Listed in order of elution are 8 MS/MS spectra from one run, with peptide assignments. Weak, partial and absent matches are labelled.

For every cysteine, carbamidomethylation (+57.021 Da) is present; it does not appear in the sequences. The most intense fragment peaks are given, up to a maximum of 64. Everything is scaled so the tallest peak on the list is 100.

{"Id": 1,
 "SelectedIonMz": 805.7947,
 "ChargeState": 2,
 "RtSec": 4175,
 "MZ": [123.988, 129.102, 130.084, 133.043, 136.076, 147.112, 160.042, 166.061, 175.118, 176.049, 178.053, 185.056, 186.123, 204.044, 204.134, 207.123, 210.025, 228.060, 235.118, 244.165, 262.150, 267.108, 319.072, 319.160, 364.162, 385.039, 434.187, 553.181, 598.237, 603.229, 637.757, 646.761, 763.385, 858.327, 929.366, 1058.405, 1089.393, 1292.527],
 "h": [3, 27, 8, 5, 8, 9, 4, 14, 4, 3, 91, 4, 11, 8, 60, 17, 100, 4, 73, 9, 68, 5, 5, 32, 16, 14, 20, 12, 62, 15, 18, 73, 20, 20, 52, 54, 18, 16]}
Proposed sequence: (+43.01)-CDPHEATCYDDGK - 90%
Calculated monoisotopic mass: 1609.5773 Da
Residues whose order the peaks leave open: T7-Y9
Fragment annotation: {"y1": 147.11, "y2": 204.13, "y3": 319.16, "y4": 434.19, "y7": 858.33, "y8": 929.37, "y9": 1058.41, "y10++": 598.24, "y11": 1292.53, "y11++": 646.76, "b1": 204.04, "b2": 319.07, "b4": 553.18, "y1-H2O": 129.10, "y1-NH3": 130.08, "y2-H2O": 186.12, "y11-H2O++": 637.76, "a1": 176.05, "internal-PH-CO": 207.12, "internal-PH": 235.12, "internal-HE": 267.11, "internal-PHE": 364.16, "Imm-C(cam)": 133.04, "Imm-Y": 136.08}

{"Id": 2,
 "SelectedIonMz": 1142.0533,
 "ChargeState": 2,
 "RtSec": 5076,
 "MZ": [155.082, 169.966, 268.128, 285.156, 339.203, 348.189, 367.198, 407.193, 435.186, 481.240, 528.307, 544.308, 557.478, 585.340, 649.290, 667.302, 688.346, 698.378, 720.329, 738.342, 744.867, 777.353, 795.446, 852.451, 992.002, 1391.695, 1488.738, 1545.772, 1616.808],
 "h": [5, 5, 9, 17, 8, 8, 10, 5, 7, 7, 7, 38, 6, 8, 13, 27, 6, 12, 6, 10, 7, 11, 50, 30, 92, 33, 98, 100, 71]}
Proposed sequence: GEGGPP(+15.99)GVAGPP(+15.99)GGSGPAGPP(+15.99)GPQGVK - 30%
Fragment annotation: {"y5": 528.31, "y6": 585.34, "y7": 698.38, "y8": 795.45, "y9": 852.45, "y16": 1391.70, "y17": 1488.74, "y17++": 744.87, "y18": 1545.77, "y19": 1616.81, "y23++": 992.00, "b8": 667.30, "b9": 738.34, "b8-H2O": 649.29, "b9-H2O": 720.33, "b10-H2O": 777.35, "internal-GP": 155.08, "internal-GPP(+15.99)": 268.13, "internal-QGV": 285.16, "internal-PP(+15.99)GV": 367.20}

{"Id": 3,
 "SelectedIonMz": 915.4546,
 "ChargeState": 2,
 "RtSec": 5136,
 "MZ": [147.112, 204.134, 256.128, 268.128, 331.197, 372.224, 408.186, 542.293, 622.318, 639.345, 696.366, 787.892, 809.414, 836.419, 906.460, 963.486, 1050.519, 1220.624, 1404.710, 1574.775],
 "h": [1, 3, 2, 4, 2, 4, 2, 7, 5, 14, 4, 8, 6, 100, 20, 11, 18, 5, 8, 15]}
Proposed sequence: TGPP(+15.99)GPSGISGPP(+15.99)GPP(+15.99)GPAGK - 70%
Fragment annotation: {"y1": 147.11, "y2": 204.13, "y4": 372.22, "y6": 542.29, "y7": 639.35, "y8": 696.37, "y9": 809.41, "y10": 906.46, "y11": 963.49, "y12": 1050.52, "y14": 1220.62, "y16": 1404.71, "y18": 1574.78, "y18++": 787.89, "y19++": 836.42, "b3": 256.13, "y7-NH3": 622.32, "b5-H2O": 408.19, "internal-GPP(+15.99)": 268.13}

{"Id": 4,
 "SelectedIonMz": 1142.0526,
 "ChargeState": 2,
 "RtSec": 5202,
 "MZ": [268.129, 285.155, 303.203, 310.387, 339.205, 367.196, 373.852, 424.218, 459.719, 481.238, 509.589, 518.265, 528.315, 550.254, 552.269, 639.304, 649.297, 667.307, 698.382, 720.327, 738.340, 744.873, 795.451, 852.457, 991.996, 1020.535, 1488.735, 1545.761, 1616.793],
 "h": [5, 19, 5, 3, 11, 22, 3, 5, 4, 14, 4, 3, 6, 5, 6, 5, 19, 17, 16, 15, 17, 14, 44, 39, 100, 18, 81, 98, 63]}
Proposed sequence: GEGGPP(+15.99)GVAGPP(+15.99)GGSGPAGPP(+15.99)GPQGVK - 35%
Fragment annotation: {"y3": 303.20, "y5": 528.32, "y7": 698.38, "y9": 852.46, "y11": 1020.54, "y17": 1488.74, "y17++": 744.87, "y18": 1545.76, "y19": 1616.79, "y23++": 992.00, "b8": 667.31, "b9": 738.34, "b8-H2O": 649.30, "b9-H2O": 720.33, "a8": 639.30, "internal-GPP(+15.99)": 268.13, "internal-QGV": 285.16, "internal-PP(+15.99)GV": 367.20}

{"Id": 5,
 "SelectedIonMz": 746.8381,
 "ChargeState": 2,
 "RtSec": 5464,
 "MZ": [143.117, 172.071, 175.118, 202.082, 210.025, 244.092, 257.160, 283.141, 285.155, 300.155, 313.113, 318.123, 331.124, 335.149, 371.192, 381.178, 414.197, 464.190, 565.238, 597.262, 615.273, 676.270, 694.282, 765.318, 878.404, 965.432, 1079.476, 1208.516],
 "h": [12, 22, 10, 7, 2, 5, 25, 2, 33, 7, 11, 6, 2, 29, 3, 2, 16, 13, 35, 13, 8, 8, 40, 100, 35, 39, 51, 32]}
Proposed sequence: (+43.01)-AGLENSLAETECR - 90%
Calculated monoisotopic mass: 1491.6624 Da
Residues whose order the peaks leave open: A1-G2
Fragment annotation: {"y1": 175.12, "y2": 335.15, "y3": 464.19, "y4": 565.24, "y5": 694.28, "y6": 765.32, "y7": 878.40, "y8": 965.43, "y9": 1079.48, "y10": 1208.52, "b2": 172.07, "b3": 285.16, "b4": 414.20, "b6": 615.27, "y2-NH3": 318.12, "y5-H2O": 676.27, "b6-H2O": 597.26, "a3": 257.16, "internal-NS": 202.08, "internal-EN": 244.09, "internal-GLE": 300.16, "internal-ENS-H2O": 313.11, "internal-ENS": 331.12}

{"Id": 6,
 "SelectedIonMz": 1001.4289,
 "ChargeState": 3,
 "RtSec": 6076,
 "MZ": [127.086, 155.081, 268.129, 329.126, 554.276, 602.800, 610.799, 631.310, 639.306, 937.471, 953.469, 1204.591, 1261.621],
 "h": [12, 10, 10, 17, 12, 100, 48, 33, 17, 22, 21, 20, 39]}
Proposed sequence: CPAFP(+15.99)NSCTCTQDSVGPP(+15.99)GPP(+15.99)GPAGGP(+15.99)GAK - 25%
Fragment annotation: {"y11": 937.47, "y13++": 554.28, "y14": 1204.59, "y14++": 602.80, "y15": 1261.62, "y15++": 631.31, "b3": 329.13, "internal-GP-CO": 127.09, "internal-GP": 155.08, "internal-GPP(+15.99)": 268.13}

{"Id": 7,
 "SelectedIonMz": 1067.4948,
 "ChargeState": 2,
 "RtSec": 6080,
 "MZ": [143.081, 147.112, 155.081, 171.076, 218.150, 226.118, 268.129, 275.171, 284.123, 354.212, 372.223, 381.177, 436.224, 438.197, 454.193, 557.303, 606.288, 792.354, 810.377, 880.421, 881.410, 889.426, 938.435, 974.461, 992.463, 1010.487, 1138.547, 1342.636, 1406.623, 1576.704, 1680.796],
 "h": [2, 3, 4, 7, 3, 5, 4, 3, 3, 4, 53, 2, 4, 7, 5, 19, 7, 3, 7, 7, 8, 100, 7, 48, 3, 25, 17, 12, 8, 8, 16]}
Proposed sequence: GEP(+15.99)GPP(+15.99)GPAGFAGPP(+15.99)GADGQPGAK - 35%
Fragment annotation: {"y1": 147.11, "y2": 218.15, "y3": 275.17, "y4": 372.22, "y6": 557.30, "y11": 1010.49, "y13": 1138.55, "y15": 1342.64, "y19": 1680.80, "y20++": 889.43, "y22++": 974.46, "b5": 454.19, "b9": 792.35, "y4-H2O": 354.21, "y20-H2O++": 880.42, "internal-P(+15.99)G-CO": 143.08, "internal-GP": 155.08, "internal-P(+15.99)G": 171.08, "internal-QP": 226.12, "internal-P(+15.99)GP": 268.13, "internal-P(+15.99)GPP(+15.99)": 381.18, "internal-P(+15.99)GPP(+15.99)G": 438.20}

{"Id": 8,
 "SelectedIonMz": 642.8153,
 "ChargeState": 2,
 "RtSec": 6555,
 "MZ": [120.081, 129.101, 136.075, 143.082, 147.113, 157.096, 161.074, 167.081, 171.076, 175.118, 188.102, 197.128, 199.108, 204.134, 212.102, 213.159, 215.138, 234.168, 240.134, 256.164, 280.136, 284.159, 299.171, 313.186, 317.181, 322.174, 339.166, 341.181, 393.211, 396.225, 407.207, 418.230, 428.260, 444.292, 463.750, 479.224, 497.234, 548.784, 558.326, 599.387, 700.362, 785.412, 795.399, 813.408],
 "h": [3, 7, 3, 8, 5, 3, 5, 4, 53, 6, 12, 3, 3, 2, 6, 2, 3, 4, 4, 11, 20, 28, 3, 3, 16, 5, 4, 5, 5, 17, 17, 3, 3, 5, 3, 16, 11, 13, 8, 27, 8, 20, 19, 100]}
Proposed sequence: GMP(+15.99)GLP(+15.99)GPAGTP(+15.99)GK - 75%
Fragment annotation: {"y1": 147.11, "y2": 204.13, "y3": 317.18, "y4": 418.23, "y7++": 322.17, "y8": 700.36, "y9": 813.41, "y9++": 407.21, "y10++": 463.75, "y12++": 548.78, "y1-H2O": 129.10, "y3-H2O": 299.17, "y9-H2O": 795.40, "a2": 161.07, "internal-P(+15.99)GL": 284.16, "internal-P(+15.99)GPA": 339.17, "internal-GLP(+15.99)G": 341.18, "internal-P(+15.99)GPAGT": 497.23}

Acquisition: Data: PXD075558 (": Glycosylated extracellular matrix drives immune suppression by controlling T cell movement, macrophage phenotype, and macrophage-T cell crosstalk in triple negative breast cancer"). Source organism: Homo sapiens. Cleavage enzyme: trypsin. The data come from Q Exactive.